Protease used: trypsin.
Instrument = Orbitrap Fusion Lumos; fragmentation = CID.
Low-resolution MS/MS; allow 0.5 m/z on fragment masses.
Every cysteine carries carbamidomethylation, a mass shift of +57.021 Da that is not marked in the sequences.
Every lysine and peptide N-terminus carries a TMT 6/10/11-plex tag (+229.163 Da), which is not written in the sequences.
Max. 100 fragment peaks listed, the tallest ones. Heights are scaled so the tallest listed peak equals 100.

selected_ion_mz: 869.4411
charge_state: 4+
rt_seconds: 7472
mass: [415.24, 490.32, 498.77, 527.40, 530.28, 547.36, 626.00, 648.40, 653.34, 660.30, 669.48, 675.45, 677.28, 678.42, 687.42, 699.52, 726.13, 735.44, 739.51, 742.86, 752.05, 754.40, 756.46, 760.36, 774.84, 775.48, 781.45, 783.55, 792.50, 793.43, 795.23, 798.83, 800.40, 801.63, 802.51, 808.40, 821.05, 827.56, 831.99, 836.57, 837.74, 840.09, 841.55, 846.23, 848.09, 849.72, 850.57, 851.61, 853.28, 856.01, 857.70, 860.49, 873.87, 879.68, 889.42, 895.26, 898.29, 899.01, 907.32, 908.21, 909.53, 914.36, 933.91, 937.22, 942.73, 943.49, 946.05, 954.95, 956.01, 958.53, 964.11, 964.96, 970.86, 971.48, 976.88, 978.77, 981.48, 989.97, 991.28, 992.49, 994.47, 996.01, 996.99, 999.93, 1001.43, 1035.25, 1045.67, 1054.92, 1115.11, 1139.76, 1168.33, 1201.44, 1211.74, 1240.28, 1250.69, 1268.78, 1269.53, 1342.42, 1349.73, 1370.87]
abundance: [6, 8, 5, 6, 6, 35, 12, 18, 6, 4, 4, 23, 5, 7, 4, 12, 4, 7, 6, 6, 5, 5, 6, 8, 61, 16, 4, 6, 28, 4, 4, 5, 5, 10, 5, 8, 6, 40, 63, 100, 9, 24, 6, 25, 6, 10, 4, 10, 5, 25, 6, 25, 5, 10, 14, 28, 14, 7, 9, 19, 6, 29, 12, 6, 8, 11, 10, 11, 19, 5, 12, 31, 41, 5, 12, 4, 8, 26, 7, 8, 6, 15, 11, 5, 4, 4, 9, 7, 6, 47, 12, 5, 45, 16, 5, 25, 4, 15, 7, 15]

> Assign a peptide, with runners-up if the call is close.
IFYPEIEEVQALDDTERGSGGFGSTGKN
ID confidence: 0.99

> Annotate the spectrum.
547.36: y3, 648.40: y4, 735.44: y5, 907.32: y16++, 964.11: y17++, 996.01: y26+++, 653.34: b3, 879.68: b5, 992.49: b6, 1250.69: b8, 1349.73: b9, 1139.76: b17++, 1168.33: b18++, 1211.74: b19++, 1240.28: b20++, 1268.78: b21++, 1342.42: b22++, 1370.87: b23++, 530.28: y3-NH3, 775.48: y6-NH3, 490.32: y2 or b2, 792.50: y6 or y14++

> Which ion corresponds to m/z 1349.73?
m/z 1349.73 corresponds to b9, i.e. the first 9 residues (IFYPEIEEV), charge 1+.

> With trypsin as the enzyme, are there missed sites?
Missed cleavages: 2; C-terminal to R17 and K27.

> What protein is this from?
Deoxyuridine 5'-triphosphate nucleotidohydrolase, mitochondrial (DUT, P33316), residues 225 to 252.

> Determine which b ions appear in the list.
b3, b5, b6, b8, b9, b17, b18, b19, b20, b21, b22 and b23.